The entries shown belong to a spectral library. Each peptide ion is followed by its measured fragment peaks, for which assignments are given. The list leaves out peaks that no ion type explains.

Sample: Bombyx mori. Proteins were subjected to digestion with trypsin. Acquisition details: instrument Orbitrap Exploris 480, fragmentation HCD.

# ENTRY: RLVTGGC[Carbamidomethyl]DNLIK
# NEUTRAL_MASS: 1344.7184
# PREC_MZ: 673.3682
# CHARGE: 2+
|ProductMz|abundance|annotation|
|:---|:---|:---|
|147.1132|97|y1|
|216.0989|15|TGG internal|
|228.1352|8|NL internal|
|230.0793|7|DN internal|
|242.1882|7|y2-H2O|
|258.1469|9|VTG internal|
|260.1975|58|y2|
|369.2625|17|b3|
|470.3095|10|b4|
|487.2334|20|b9++|
|487.3283|12|y4|
|543.7733|24|b10++|
|584.3517|8|b6|
|664.8545|23|precursor-NH3++|
|744.3792|14|b7|
|859.4111|53|b8|
|945.4618|11|a9|
|973.4552|100|b9|
|1058.5455|53|a10|
|1086.5378|82|b10|
|1171.6307|28|a11|
|1199.6202|29|b11|
END
Reliability: 99%

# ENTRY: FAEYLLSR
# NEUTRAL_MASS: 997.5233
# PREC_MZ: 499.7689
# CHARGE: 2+
|ProductMz|abundance|annotation|
|:---|:---|:---|
|120.0811|100|imm F|
|136.0757|7|imm Y|
|158.0928|3|y1-NH3|
|173.0923|2|AE-CO internal|
|175.1194|15|y1|
|191.1183|41|a2|
|201.0877|5|AE internal|
|219.1133|24|b2|
|245.1249|4|y2-NH3|
|262.1520|8|y2|
|265.1198|3|EY-CO internal|
|277.1562|2|YL internal|
|293.1151|5|EY internal|
|348.1557|4|b3|
|358.2101|4|y3-NH3|
|364.1514|3|AEY internal|
|375.2368|11|y3|
|406.1995|2|EYL internal|
|488.3196|18|y4|
|651.3853|29|y5|
|762.4169|6|y6-H2O|
|763.4084|2|y6-NH3|
|780.4255|43|y6|
|851.4650|24|y7|
END
Reliability: 99%